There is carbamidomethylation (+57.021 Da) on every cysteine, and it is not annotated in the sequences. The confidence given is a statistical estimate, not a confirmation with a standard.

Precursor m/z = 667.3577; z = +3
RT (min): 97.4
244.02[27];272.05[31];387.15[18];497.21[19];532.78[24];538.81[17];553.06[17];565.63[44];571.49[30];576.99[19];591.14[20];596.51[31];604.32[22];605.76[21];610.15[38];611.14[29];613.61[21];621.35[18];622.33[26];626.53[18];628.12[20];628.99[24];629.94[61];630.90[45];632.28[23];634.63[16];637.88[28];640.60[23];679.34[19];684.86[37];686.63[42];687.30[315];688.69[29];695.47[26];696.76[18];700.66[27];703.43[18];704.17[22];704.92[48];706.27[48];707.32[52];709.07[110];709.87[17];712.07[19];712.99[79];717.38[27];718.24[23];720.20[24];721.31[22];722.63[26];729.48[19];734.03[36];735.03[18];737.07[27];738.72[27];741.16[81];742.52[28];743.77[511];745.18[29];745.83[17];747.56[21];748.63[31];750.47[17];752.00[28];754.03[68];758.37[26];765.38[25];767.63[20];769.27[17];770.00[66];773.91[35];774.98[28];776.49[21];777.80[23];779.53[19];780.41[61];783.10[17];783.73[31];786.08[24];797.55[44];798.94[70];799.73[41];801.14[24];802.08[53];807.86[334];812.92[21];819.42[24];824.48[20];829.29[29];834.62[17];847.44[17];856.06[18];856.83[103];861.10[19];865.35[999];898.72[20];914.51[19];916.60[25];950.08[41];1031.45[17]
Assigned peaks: 706.27 is y(6), 819.42 is y(7) +I, 687.30 is y(12)^2, 743.77 is y(13)^2 +L, 807.86 is y(14)^2 +Q, 865.35 is y(15)^2 +D, 272.05 is b(3) +DGV, 856.83 is y(15)-17^2
Interpretation: DGVDQLNNILVIGMTNRK (0.99)
Modified residues: none
Formula: C84H146N26O28S
Calculated mass: 1999.0521 Da
Explained intensity: 46%
Protein match: Vesicular-fusion protein sec18 (sec18, Q9P7Q4)
Residues: 410-427
Taxon: Schizosaccharomyces pombe
Measured neutral mass: 1999.051 Da

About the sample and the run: The sample was taken from Schizosaccharomyces pombe OY26. Sample conditions: strain: oy26; material: whole cell lysate; extract: in-gel digest with AspN. Proteins were subjected to digestion with Asp-N. Mass spectrometer LTQ Orbitrap Elite, fragmentation CID. Low-resolution MS/MS; allow 0.5 m/z on fragment masses.